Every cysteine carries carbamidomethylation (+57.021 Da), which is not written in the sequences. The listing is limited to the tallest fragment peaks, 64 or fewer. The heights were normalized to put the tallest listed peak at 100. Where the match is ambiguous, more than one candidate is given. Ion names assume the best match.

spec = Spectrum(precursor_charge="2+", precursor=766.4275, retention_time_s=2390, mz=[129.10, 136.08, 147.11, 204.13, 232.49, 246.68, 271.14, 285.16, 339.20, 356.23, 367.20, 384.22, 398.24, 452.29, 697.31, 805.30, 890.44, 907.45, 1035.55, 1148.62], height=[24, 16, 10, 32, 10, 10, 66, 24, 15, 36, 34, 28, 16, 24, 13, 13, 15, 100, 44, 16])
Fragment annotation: y1 (147.11), y2 (204.13), y3 (367.20), y6 (697.31), y8 (907.45), y9 (1035.55), y10 (1148.62), b3 (271.14), b4 (384.22), a2 (129.10), a4 (356.23), internal GNL (285.16), internal GNLL (398.24), Y immonium (136.08)
Proposed sequence: VGNLLKPLNSEYGK (prob. 0.99)
Modifications: none
Elemental formula: C69H114N18O21
Mass error: -0.1 ppm
Backbone bonds with an ion: 8 of 13
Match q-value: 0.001
Source protein: Photosystem II reaction center protein H (psbH, P0C422)
Position in protein: 19-32
Stretches of unproven order: V1-N3, P7-L8, N9-E11

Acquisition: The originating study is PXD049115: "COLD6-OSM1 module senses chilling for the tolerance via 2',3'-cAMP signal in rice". Source species: Oryza sativa. The study looks for proteins that interact with the rice chilling sensor COLD6. Chilling-treated seedlings of a transgenic line expressing COLD6ind-GFP were used for anti-GFP co-immunoprecipitation followed by mass spectrometry, in two independent experiments. Sample details: material: seedling; genotype: COLD6ind-GFP transgenic; treatment: chilling 4 °C; time: 1 h chilling, three-leaf stage; extract: anti-GFP co-immunoprecipitation. Protease: trypsin. Instrument: Orbitrap Fusion Lumos, HCD.